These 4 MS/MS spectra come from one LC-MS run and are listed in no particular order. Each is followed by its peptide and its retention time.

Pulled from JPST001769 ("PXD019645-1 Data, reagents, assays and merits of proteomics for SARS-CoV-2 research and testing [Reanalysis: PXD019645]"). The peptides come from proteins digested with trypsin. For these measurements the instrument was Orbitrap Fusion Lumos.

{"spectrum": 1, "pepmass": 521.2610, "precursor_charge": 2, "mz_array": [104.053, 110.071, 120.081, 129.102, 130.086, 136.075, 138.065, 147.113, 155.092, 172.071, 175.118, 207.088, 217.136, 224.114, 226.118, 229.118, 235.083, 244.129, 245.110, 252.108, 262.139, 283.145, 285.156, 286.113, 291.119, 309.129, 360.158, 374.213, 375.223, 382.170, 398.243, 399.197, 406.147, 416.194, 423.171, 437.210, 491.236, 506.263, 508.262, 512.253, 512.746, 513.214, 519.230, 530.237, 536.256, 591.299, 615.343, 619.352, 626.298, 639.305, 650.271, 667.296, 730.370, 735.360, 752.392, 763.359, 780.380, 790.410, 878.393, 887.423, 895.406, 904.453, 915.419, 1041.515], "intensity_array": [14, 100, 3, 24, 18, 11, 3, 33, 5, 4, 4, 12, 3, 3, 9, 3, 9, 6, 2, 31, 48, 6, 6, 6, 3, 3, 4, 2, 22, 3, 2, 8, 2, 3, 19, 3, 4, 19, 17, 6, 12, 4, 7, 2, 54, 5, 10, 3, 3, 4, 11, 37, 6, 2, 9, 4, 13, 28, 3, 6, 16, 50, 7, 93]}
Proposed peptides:
1. HNGNIMLDK (99%)
Ions assigned: imm M = 104.053, imm H = 110.071, y1-H2O = 129.102, y1-NH3 = 130.086, y1 = 147.113, internal NG = 172.071, a2 = 224.114, internal LD = 229.118, b2-NH3 = 235.083, y2-H2O = 244.129, y2-NH3 = 245.110, b2 = 252.108, y2 = 262.139, internal GNI = 285.156, internal NGN = 286.113, b3-H2O = 291.119, b3 = 309.129, internal MLD = 360.158, y3 = 375.223, internal NGNI = 399.197, b4-NH3 = 406.147, internal GNIM = 416.194, b4 = 423.171, y4 = 506.263, a5 = 508.262, parent-H2O^2 = 512.253, parent-NH3^2 = 512.746, b5-NH3 = 519.230, b5 = 536.256, y5 = 619.352, a6 = 639.305, b6-NH3 = 650.271, b6 = 667.296, b7-NH3 = 763.359, b7 = 780.380, y7 = 790.410, y8-NH3 = 887.423, b8 = 895.406, y8 = 904.453, parent = 1041.515
Eluted at 4.1 min

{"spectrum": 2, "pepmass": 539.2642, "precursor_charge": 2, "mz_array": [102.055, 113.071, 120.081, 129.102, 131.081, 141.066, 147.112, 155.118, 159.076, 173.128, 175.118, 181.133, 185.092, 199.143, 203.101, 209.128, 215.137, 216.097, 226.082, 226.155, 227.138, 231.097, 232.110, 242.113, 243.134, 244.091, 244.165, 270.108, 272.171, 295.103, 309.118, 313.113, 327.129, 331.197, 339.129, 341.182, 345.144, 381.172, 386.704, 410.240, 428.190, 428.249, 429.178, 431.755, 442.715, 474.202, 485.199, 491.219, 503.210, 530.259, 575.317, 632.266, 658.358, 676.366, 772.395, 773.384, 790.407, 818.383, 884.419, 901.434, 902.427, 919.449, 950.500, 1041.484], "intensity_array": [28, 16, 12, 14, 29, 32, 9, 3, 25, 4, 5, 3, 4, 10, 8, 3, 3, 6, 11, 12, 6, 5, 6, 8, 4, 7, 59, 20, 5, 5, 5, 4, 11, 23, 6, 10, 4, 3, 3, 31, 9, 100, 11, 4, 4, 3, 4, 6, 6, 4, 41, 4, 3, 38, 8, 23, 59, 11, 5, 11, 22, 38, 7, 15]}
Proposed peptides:
1. GTENTFPSPK (99%)
Ions assigned: imm E = 102.055, imm F = 120.081, y1-H2O = 129.102, a2 = 131.081, b2-H2O = 141.066, y1 = 147.112, b2 = 159.076, internal PS = 185.092, internal TE-CO = 203.101, internal NT = 216.097, internal EN-H2O = 226.082, y2-H2O = 226.155, y2-NH3 = 227.138, internal TE = 231.097, internal EN = 244.091, y2 = 244.165, b3-H2O = 270.108, y3 = 331.197, y7-H2O^2 = 386.704, y4-H2O = 410.240, y4 = 428.249, b5-H2O = 485.199, b5 = 503.210, parent-H2O^2 = 530.259, y5 = 575.317, b6-H2O = 632.266, y6-H2O = 658.358, y6 = 676.366, y7-H2O = 772.395, y7-NH3 = 773.384, y7 = 790.407, y8-H2O = 901.434, y8-NH3 = 902.427, y8 = 919.449
Eluted at 5.6 min

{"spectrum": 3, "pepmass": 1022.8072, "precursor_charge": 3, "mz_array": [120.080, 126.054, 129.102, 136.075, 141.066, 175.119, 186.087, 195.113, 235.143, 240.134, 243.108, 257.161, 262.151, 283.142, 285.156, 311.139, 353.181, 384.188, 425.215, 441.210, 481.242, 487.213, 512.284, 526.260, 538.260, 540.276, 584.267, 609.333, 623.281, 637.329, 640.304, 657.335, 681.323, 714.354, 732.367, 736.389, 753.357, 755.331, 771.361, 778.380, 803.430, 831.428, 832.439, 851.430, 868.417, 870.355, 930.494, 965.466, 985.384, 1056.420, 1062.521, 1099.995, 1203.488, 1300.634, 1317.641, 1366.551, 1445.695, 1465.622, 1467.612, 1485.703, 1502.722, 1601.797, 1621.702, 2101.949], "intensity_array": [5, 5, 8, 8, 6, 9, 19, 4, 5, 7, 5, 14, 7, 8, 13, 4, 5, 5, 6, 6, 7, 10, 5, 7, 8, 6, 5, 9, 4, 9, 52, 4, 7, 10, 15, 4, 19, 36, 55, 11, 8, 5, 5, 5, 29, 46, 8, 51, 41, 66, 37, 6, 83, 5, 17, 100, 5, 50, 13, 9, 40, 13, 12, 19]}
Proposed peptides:
1. GGAVGGEKDPPPPGTQGVVYFADDDNTYSR (99%)
Ions assigned: imm F = 120.080, imm Y = 136.075, y1 = 175.119, b3 = 186.087, internal PP = 195.113, a4 = 257.161, y2 = 262.151, internal YF-CO = 283.142, b4 = 285.156, internal YF = 311.139, internal PPGT = 353.181, internal PGTQ = 384.188, y3 = 425.215, internal PGTQG = 441.210, internal VYFA = 481.242, y4 = 526.260, internal PPGTQG = 538.260, internal PGTQGV = 540.276, y5-NH3 = 623.281, y5 = 640.304, b16-H2O^2 = 714.354, b9-H2O = 753.357, y6 = 755.331, b9 = 771.361, b10 = 868.417, y7 = 870.355, b11 = 965.466, y8 = 985.384, y9 = 1056.420, b12 = 1062.521, y20^2 = 1099.995, y10 = 1203.488, b15 = 1317.641, y11 = 1366.551, b16 = 1445.695, y12 = 1465.622, b17-NH3 = 1485.703, b17 = 1502.722, b18 = 1601.797, y14 = 1621.702, y19 = 2101.949
Eluted at 10.0 min

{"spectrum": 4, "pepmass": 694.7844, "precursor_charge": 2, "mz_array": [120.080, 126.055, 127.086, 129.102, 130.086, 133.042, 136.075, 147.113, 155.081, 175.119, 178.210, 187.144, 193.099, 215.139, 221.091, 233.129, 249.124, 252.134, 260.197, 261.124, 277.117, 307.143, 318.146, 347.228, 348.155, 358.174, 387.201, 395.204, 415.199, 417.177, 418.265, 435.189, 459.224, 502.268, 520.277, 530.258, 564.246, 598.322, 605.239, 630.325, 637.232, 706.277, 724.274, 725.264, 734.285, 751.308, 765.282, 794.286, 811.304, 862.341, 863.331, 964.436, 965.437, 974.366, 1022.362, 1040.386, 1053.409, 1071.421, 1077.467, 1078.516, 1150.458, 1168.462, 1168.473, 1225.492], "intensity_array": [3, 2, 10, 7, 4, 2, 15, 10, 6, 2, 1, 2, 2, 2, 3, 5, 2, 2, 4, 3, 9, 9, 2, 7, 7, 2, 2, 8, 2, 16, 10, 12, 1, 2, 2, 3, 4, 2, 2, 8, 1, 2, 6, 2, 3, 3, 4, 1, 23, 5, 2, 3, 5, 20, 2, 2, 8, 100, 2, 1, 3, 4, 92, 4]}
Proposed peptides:
1. YGPPYSC[+57.0215]EQC[+57.0215]K (99%)
Ions assigned: internal GP-CO = 127.086, y1-H2O = 129.102, y1-NH3 = 130.086, imm C(cam) = 133.042, imm Y = 136.075, y1 = 147.113, internal GP = 155.081, a2 = 193.099, b2 = 221.091, internal PY-CO = 233.129, internal GPP = 252.134, internal PY = 261.124, y2 = 307.143, b3 = 318.146, internal PYS = 348.155, internal PPY = 358.174, a4 = 387.201, b4 = 415.199, y4 = 564.246, internal PPYSC[+57.0215] = 605.239, internal PYSC[+57.0215]E = 637.232, y5 = 724.274, internal PPYSC[+57.0215]E = 734.285, internal PYSC[+57.0215]EQ = 765.282, y6-NH3 = 794.286, y6 = 811.304, y7 = 974.366, y8-H2O = 1053.409, y8 = 1071.421, y9-H2O = 1150.458, y9 = 1168.473, y10 = 1225.492
Eluted at 5.3 min